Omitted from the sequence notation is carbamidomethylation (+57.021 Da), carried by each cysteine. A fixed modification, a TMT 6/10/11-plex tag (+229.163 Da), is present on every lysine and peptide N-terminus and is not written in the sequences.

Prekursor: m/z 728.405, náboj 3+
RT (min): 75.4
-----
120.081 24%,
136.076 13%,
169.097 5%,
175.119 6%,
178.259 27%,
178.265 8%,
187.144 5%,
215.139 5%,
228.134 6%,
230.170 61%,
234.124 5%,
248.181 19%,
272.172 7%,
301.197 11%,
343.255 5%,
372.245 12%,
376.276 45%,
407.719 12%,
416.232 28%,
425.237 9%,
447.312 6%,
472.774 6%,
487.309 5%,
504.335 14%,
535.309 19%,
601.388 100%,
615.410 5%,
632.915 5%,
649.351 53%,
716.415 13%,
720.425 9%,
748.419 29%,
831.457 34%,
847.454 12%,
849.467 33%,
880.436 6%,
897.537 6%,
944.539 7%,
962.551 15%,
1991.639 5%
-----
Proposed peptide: AAYNVTLLNFMDPQK, 0.99
Modifications: only the fixed ones | Molecular formula: C94[13C]8H161N21[15N]2O27S | Backbone bonds with an ion: 11 of 14 | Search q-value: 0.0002 | Neutral mass: 2182.193 Da | Stretches of unproven order: A1-A2, L8-F10
Identified fragments: immonium F (120.08) | immonium Y (136.08) | int. TL-CO (187.14) | int. TL (215.14) | int. LN (228.13) | intact tag (230.17) | y(3)++ (301.20) | b(2) (372.25) | y(1) (376.28) | y(2)-NH3 (487.31) | y(2) (504.34) | b(3) (535.31) | y(3) (601.39) | b(4) (649.35) | y(4) (716.42) | a(5) (720.43) | b(5) (748.42) | b(6)-H2O (831.46) | y(5) (847.45) | b(6) (849.47) | b(7)-H2O (944.54) | b(7) (962.55)

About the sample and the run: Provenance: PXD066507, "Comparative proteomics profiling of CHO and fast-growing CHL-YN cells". Sample species: Cricetulus griseus. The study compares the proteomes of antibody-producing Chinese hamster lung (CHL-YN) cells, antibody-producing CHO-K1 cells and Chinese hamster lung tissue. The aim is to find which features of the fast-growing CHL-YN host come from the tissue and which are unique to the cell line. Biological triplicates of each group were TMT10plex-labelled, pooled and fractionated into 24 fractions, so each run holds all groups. RIPA lysis, DTT/iodoacetamide, SP3 cleanup, on-bead trypsin digestion, TMT10plex labelling, pooling, basic reversed-phase fractionation into 24 fractions; nanoLC C18 90 min gradient, Orbitrap Fusion Lumos, data-dependent top-15 HCD MS2. The sample: tmt channels: CHO-K1-IgG cells, CHL-YN-IgG cells, lung tissue (triplicates); fraction: 24. Digestion: trypsin. The instrument was Orbitrap Fusion Lumos, and the fragmentation method was HCD.